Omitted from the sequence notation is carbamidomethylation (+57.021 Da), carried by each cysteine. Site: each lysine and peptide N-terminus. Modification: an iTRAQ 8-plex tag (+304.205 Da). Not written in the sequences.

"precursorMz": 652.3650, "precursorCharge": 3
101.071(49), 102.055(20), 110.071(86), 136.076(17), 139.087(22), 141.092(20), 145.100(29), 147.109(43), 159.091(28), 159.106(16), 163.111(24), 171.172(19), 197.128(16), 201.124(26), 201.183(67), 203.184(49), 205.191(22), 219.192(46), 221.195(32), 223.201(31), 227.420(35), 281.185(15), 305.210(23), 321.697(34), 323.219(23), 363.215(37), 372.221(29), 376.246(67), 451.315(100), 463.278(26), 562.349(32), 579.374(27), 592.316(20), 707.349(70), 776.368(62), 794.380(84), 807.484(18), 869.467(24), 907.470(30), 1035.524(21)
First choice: ASEDSLQLDIQK
How sure: very strong
Could also be: -
Modified residues: only the fixed ones
Molecular formula: C70[13C]14H143N21[15N]2O29
Calculated mass: 1954.0832 Da
Mass error: -5.1 ppm
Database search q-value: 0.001
Stretches of unproven order: D9-I10
Peak identities: 451.315 is y1 | 579.374 is y2 | 807.484 is y4 | 376.246 is b1 | 463.278 is b2 | 592.316 is b3 | 707.349 is b4 | 794.380 is b5 | 907.470 is b6 | 1035.524 is b7 | 562.349 is y2-NH3 | 776.368 is b5-H2O | 101.071 is imm Q | 102.055 is imm E | 305.210 is whole tag

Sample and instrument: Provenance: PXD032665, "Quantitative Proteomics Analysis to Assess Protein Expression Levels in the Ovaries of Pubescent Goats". The sample is from Capra hircus. The protease used was trypsin. What were the spectra measured on? Q Exactive HF.